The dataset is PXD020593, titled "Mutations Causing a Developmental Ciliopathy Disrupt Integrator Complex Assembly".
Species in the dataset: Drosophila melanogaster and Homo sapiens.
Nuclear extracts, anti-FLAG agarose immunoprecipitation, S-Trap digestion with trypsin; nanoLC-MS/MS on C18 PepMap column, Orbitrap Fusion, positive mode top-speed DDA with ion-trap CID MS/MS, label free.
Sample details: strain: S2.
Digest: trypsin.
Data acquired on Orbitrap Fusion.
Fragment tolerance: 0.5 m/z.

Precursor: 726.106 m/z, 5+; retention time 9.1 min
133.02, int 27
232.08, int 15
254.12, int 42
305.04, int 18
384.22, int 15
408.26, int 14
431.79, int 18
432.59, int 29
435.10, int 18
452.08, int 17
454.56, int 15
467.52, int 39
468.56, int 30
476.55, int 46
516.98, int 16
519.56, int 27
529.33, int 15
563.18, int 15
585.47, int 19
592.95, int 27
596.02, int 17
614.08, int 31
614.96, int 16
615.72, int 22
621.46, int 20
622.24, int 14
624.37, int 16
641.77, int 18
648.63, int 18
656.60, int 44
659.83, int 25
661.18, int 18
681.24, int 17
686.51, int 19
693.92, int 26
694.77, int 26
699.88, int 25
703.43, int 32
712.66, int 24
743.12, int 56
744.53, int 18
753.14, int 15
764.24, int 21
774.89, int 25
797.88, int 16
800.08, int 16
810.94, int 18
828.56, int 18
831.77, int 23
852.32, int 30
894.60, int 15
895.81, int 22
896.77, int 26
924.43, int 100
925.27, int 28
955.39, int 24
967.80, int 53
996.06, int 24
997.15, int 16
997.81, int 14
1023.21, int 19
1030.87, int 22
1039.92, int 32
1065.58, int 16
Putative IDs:
1. RPHESSTSSSSTSGC(cam)SGSGSSMSSSASSGSSDTQKEK, probability 90%
Mods: carbamidomethylation on C15
Molecular formula: C135H224N46O67S2
Share of listed intensity explained: 24%
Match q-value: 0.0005
Measured neutral mass: 3625.494 Da
Peak labels:
133.02, int 27 unknown
232.08, int 15 unknown
254.12, int 42 b2+
305.04, int 18 unknown
384.22, int 15 unknown
408.26, int 14 unknown
431.79, int 18 unknown
432.59, int 29 unknown
435.10, int 18 unknown
452.08, int 17 unknown
454.56, int 15 unknown
467.52, int 39 unknown
468.56, int 30 unknown
476.55, int 46 unknown
516.98, int 16 unknown
519.56, int 27 unknown
529.33, int 15 unknown
563.18, int 15 unknown
585.47, int 19 unknown
592.95, int 27 unknown
596.02, int 17 unknown
614.08, int 31 unknown
614.96, int 16 unknown
615.72, int 22 unknown
621.46, int 20 unknown
622.24, int 14 unknown
624.37, int 16 unknown
641.77, int 18 unknown
648.63, int 18 unknown
656.60, int 44 y13++
659.83, int 25 unknown
661.18, int 18 unknown
681.24, int 17 unknown
686.51, int 19 unknown
693.92, int 26 unknown
694.77, int 26 b14++
699.88, int 25 y14++
703.43, int 32 unknown
712.66, int 24 unknown
743.12, int 56 unknown
744.53, int 18 unknown
753.14, int 15 unknown
764.24, int 21 unknown
774.89, int 25 b15++
797.88, int 16 unknown
800.08, int 16 unknown
810.94, int 18 unknown
828.56, int 18 unknown
831.77, int 23 unknown
852.32, int 30 unknown
894.60, int 15 unknown
895.81, int 22 y18++
896.77, int 26 unknown
924.43, int 100 y19++
925.27, int 28 unknown
955.39, int 24 unknown
967.80, int 53 y20++
996.06, int 24 unknown
997.15, int 16 unknown
997.81, int 14 unknown
1023.21, int 19 unknown
1030.87, int 22 unknown
1039.92, int 32 y22++
1065.58, int 16 unknown